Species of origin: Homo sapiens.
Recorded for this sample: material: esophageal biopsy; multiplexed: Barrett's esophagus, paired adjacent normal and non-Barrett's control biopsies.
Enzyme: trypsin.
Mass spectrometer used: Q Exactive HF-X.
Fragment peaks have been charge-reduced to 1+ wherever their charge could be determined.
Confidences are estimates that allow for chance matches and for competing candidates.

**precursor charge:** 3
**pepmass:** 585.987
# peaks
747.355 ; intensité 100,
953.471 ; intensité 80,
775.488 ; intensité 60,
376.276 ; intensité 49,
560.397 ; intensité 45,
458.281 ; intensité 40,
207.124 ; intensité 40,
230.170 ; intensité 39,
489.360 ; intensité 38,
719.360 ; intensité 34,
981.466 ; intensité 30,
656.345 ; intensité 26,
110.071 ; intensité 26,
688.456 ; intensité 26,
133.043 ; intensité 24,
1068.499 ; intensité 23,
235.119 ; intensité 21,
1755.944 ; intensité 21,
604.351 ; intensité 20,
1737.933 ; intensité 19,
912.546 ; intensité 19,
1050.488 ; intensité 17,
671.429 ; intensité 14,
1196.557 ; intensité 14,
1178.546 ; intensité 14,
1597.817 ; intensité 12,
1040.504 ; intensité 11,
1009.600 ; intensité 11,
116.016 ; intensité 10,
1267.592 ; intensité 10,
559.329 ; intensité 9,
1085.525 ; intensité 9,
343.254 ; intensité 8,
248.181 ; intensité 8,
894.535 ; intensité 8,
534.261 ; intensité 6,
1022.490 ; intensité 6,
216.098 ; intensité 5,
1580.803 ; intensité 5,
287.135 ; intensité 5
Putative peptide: [TMT6plex]-LDEC[Carbamidomethyl]PHSQALK[TMT6plex] 0.99
Mods: a TMT 6/10/11-plex tag on the N-terminus, carbamidomethylation on C4 and a TMT 6/10/11-plex tag on K11; Formula: C70[13C]8H128N18[15N]2O23S; Share of listed intensity explained: 87%; Taxon: Homo sapiens; Neutral mass: 1754.939 Da; Termini: one end was not made by the enzyme; Residues whose order the peaks leave open: E3-C4
Assigned peaks:
376.276	y(1)
489.360	y(2)
560.397	y(3)
688.456	y(4)
775.488	y(5)
912.546	y(6)
1009.600	y(7)
343.254	b(1)
458.281	b(2)
747.355	b(4)
981.466	b(6)
1068.499	b(7)
1196.557	b(8)
1267.592	b(9)
671.429	y(4)-NH3
894.535	y(6)-H2O
1050.488	b(7)-H2O
1178.546	b(8)-H2O
559.329	a(3)
719.360	a(4)
953.471	a(6)
1040.504	a(7)
1755.944	prec
207.124	PH-CO internal
216.098	SQ internal
235.119	PH internal
287.135	SQA internal
110.071	Imm-H
133.043	Imm-C(cam)
230.170	cleaved tag